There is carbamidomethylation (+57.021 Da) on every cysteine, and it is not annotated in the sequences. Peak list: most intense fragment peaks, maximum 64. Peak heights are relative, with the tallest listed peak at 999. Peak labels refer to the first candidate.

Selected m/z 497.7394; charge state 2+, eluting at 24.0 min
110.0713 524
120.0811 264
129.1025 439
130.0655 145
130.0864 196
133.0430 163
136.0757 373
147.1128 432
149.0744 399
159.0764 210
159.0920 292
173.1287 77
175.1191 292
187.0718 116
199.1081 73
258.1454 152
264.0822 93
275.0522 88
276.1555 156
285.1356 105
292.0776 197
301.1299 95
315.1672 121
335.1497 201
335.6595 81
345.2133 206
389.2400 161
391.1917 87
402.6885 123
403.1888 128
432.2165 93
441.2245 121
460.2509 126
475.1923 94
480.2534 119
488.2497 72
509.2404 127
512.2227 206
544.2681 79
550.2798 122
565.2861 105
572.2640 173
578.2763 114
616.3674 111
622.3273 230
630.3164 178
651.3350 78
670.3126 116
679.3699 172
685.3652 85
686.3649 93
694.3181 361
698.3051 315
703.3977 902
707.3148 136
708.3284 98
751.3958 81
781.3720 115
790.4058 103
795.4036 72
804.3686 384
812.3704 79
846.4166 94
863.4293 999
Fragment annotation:
147.1128	y1 +K
276.1555	y2 +E
389.2400	y3 +L
616.3674	y5 +NL
703.3977	y6 +S
863.4293	y7 +C
432.2165	y7 2+
292.0776	b2 +MC
129.1025	y1-H2O
130.0864	y1-NH3
258.1454	y2-H2O
264.0822	a2
315.1672	int SNL
133.0430	imm. C(cam)
Proposed peptides:
1) MCSNLLEK (99%)
Chemical formula: C40H71N11O14S2
Error: +1.9 ppm
Explained intensity: 34%
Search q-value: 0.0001
Precursor neutral mass: 993.464 Da
Stretches of unproven order: N4-L5
Probably mixed in: HFVGMLPEKDCR [z=3] - y1 175.1191, b2 285.1356, y2 335.1497, b4 441.2245, b5 572.2640, y5 707.3148, y6 804.3686

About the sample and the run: Origin (species): Mus musculus. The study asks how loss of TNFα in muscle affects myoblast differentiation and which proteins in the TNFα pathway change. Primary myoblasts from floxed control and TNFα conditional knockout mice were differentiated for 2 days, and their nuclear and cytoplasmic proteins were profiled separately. Sample details: material: primary myoblasts; genotype: floxed control (Tnf flox); time: 2 days differentiation; extract: nuclear protein fraction. Cleaved with trypsin. Instrument: Orbitrap Exploris 480, HCD.